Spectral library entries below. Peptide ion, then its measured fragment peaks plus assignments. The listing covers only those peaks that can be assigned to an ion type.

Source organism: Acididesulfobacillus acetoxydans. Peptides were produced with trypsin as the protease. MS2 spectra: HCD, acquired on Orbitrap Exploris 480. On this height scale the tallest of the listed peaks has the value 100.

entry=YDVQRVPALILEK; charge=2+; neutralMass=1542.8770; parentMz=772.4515
MZ  Abundance  Ion
102.056  11  immonium E
129.103  100  y1-18
130.087  16  y1-17
136.076  20  immonium Y
147.114  49  y1
243.135  10  internal-LE
258.145  28  y2-18
276.157  37  y2
389.241  48  y3
465.249  17  b8^2
502.329  15  y4
521.792  31  b9^2
578.333  21  b10^2
633.404  48  y11^2
662.332  10  b5
761.401  15  b6
763.439  13  precursor-18^2
783.502  15  y7
929.482  18  b8
1014.578  8  a9
1042.576  88  b9
1155.654  90  b10
1240.752  13  a11
1268.738  49  b11
1397.795  34  b12
END
ID confidence: confident

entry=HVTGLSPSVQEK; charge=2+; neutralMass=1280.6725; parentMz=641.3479
MZ  Abundance  Ion
101.072  4  immonium Q
110.072  36  immonium H
129.103  6  y1-18
130.087  3  y1-17
147.114  5  y1
209.141  73  a2
237.136  77  b2
258.112  2  internal-QE
258.145  6  y2-18
276.152  10  y2
338.184  5  b3
381.196  2  b8-18^2
386.206  7  y3-18
387.190  7  y3-17
395.203  2  b4
404.216  9  y3
412.221  4  internal-PSVQ
430.738  2  b9-18^2
480.298  4  a5
503.287  4  y4
508.291  8  b5
577.310  4  b6-18
595.323  8  b6
632.341  13  precursor-18^2
669.356  2  y6-18
670.348  2  y6-17
687.373  27  y6
756.394  3  y7-18
761.398  6  b8-18
774.406  19  y7
779.406  5  b8
860.463  4  b9-18
878.473  4  b9
944.514  16  y9
1006.536  4  b10
1027.538  6  y10-18
1045.558  100  y10
1135.564  3  b11
1144.622  15  y11
END
ID confidence: confident

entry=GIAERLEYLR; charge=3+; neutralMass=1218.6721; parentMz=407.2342
MZ  Abundance  Ion
112.087  1  immonium R-17
136.076  2  immonium Y
143.119  44  a2
158.094  1  y1-17
171.114  5  b2
175.120  7  y1
401.234  1  precursor-18^3
425.253  5  y6^2
451.269  2  y3
489.776  7  y7^2
516.287  1  y8-18^2
516.782  2  y8-17^2
525.293  100  y8^2
580.315  2  y4
693.397  3  y5
832.475  2  y6-17
END
ID confidence: confident